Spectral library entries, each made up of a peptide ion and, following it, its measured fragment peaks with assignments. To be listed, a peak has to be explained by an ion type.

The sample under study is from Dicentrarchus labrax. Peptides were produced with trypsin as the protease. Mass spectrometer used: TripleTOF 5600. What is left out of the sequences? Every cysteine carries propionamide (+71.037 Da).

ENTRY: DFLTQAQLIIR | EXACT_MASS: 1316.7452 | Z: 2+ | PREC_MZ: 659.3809
215.140(7) <internal LT>
235.108(67) <a2+>
263.102(68) <b2+>
288.203(20) <y2+>
376.184(30) <b3+>
401.285(13) <y3+>
514.362(23) <y4+>
528.335(7) <y9++>
642.427(57) <y5+>
650.362(13) <parent-H2O++>
713.474(83) <y6+>
841.522(70) <y7+>
917.469(7) <b8+>
942.566(100) <y8+>
1030.549(8) <b9+>
1038.616(10) <y9-NH3+>
1055.662(36) <y9+>
//
Chance of being right: 99%

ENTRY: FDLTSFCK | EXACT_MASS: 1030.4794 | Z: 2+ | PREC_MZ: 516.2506
120.080(21) <immonium F>
130.085(5) <y1-NH3+>
215.140(8) <internal LT>
235.106(28) <a2+>
263.101(39) <b2+>
321.159(36) <y2+>
468.233(16) <y3+>
507.237(16) <parent-H2O++>
555.270(46) <y4+>
656.302(100) <y5+>
751.377(16) <y6-H2O+>
769.391(64) <y6+>
866.416(7) <y7-H2O+>
884.406(34) <y7+>
//
Chance of being right: 90%